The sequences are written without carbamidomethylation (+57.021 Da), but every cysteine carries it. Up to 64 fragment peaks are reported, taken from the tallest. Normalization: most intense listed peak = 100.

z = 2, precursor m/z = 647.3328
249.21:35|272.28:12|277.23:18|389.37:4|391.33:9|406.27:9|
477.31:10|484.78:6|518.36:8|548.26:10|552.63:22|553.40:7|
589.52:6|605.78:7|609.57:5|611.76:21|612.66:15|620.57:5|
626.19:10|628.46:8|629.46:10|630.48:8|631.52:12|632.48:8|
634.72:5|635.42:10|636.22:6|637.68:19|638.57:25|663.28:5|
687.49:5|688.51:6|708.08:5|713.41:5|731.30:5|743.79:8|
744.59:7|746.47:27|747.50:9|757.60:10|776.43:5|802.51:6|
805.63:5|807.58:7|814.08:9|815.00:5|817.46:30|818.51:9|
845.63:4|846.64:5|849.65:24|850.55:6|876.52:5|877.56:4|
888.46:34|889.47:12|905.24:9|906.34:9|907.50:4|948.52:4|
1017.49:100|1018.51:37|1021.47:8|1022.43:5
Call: YIEAADLELEK (prob. 99%)
Mods: none
Formula: C58H92N12O21
Calculated mass: 1292.6500 Da
Mass error: +0.8 ppm
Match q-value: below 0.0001
Observed mass: 1292.651 Da
Ions assigned: 249.21 a_2; 277.23 b_2; 389.37 y_3; 406.27 b_3; 477.31 b_4; 518.36 y_4; 548.26 b_5; 631.52 y_5; 638.57 precursor-H2O²⁺; 663.28 b_6; 746.47 y_6; 747.50 y_6+i; 776.43 b_7; 817.46 y_7; 818.51 y_7+i; 888.46 y_8; 889.47 y_8+i; 1017.49 y_9

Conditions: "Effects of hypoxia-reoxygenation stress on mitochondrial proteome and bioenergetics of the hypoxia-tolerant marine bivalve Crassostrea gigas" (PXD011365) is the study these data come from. Source organism: Magallana gigas. Sample details: material: gill mitochondria; extract: phosphoprotein-enriched mitochondrial proteins. Proteolysis was carried out with trypsin. Fragmentation type: CID. Fragments were measured at unit resolution, so match them within 0.5 m/z.